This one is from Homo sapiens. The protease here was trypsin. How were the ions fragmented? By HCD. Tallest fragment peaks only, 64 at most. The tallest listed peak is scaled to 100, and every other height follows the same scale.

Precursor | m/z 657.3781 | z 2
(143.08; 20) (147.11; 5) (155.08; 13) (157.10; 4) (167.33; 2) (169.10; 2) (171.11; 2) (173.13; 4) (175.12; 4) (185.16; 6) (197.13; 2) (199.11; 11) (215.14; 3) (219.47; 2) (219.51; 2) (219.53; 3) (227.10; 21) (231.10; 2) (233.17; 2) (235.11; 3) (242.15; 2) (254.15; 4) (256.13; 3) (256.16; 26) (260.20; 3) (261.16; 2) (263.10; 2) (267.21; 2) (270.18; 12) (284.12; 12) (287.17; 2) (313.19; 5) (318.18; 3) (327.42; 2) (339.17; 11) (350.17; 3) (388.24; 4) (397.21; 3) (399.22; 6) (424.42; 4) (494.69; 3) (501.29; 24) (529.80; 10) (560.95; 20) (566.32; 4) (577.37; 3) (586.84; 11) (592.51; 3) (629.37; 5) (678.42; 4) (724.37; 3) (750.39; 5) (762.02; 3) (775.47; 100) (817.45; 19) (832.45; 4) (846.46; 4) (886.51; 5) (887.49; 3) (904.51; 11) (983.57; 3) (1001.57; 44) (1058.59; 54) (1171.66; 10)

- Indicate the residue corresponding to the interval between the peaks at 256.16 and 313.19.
  The residue matching the gap of 57.03 is glycine (G), residue mass 57.02.

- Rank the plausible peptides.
  (carb)-VIGPEPTGFLLK (99%)

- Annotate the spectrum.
  143.08 b1, 147.11 y1, 155.08 int(GP), 171.11 int(IG), 199.11 int(PT), 227.10 int(PE), 256.13 int(PTG), 256.16 b2, 260.20 y2, 261.16 int(FL), 284.12 int(GPE), 313.19 b3, 318.18 int(GFL), 388.24 y7++, 397.21 int(IGPE), 501.29 y9++, 529.80 y10++, 577.37 y5, 678.42 y6, 775.47 y7, 886.51 y8-H2O, 887.49 y8-NH3, 904.51 y8, 1001.57 y9, 1058.59 y10, 1171.66 y11